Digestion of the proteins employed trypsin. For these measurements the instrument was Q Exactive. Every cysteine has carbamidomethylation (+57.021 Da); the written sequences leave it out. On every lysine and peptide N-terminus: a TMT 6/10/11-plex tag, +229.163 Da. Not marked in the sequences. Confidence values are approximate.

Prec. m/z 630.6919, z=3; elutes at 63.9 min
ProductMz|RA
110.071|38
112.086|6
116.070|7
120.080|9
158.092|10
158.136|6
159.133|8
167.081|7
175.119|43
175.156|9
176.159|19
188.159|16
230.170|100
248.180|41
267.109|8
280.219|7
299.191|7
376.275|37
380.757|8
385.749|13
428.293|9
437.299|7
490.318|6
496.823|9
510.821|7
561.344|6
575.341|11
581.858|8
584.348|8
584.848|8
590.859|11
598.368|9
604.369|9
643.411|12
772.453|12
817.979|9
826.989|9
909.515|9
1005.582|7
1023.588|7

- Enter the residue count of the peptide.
  It contains 11 residues.

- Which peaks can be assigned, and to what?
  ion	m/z
imm(H)	110.07
imm(R-NH3)	112.09
y1-NH3	158.09
y1	175.12
cleaved tag	230.17
b3-H3PO4++	385.75
b5-H3PO4++	510.82
b6-H3PO4++	575.34
y5	643.41
y6	772.45
y7	909.52
y8-NH3	1005.58

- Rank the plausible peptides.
  KNS[+79.9663]IHELLLER - 0.99

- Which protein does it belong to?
  Protein phosphatase Slingshot homolog 2 (SSH2, Q76I76), residues 782 to 792.